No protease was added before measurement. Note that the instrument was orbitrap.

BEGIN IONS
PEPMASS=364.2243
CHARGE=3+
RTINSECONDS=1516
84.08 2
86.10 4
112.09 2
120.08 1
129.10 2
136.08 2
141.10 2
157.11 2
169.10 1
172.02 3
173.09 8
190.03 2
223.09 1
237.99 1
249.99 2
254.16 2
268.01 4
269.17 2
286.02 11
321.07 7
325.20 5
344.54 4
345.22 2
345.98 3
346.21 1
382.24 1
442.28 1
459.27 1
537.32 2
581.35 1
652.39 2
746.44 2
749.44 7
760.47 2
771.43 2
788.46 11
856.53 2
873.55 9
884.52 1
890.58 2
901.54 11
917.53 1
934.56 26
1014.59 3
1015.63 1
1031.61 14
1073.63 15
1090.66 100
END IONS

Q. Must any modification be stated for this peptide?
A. No.

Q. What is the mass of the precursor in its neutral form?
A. In daltons, 1089.651, from (m/z − 1.00728) × 3.

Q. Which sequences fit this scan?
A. RPAPARRLPG
Chance of being right: 99%

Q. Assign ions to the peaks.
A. 86.10 is imm L/I, 112.09 is imm R-NH3, 173.09 is y2, 254.16 is b2, 325.20 is b3, 442.28 is y4, 459.27 is y9-NH3++, 581.35 is y5-NH3, 652.39 is y6-NH3, 749.44 is y7-NH3, 788.46 is b7-NH3, 901.54 is b8-NH3, 917.53 is y9-NH3, 934.56 is y9, 1015.63 is b9, 1090.66 is parent